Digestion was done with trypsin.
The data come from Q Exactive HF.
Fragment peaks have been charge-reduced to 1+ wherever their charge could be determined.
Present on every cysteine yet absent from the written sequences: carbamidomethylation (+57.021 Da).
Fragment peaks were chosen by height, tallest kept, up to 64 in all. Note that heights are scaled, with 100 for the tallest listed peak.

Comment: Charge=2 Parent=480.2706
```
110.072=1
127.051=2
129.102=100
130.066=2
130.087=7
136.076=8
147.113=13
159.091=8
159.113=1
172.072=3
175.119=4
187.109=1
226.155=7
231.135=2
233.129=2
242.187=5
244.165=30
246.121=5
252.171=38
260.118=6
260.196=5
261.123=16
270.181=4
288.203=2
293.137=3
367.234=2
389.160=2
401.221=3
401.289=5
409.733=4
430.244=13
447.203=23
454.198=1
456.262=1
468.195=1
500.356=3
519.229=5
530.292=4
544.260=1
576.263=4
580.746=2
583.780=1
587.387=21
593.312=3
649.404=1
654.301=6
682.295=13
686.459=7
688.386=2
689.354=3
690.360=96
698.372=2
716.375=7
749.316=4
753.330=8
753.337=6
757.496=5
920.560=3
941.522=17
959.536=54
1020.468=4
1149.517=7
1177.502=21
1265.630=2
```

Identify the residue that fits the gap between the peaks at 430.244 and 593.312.
Spacing 163.068 -> tyrosine (Y), residue mass 163.063.

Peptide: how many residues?
Its length is 7 residues.

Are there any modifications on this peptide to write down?
Yes (formylation on the N-terminus).

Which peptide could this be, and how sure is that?
(fo)-LKPYWPK (prob. 0.85)

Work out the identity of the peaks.
147.113 -> y1, 244.165 -> y2, 430.244 -> y3, 593.312 -> y4, 690.360 -> y5, 409.733 -> y6(2+), 270.181 -> b2, 367.234 -> b3, 530.292 -> b4, 716.375 -> b5, 129.102 -> y1-18, 130.087 -> y1-17, 226.155 -> y2-18, 401.221 -> y6-17(2+), 252.171 -> b2-18, 698.372 -> b5-18, 242.187 -> a2, 688.386 -> a5, 959.536 -> p, 447.203 -> internal PYW, 136.076 -> imm. Y, 159.091 -> imm. W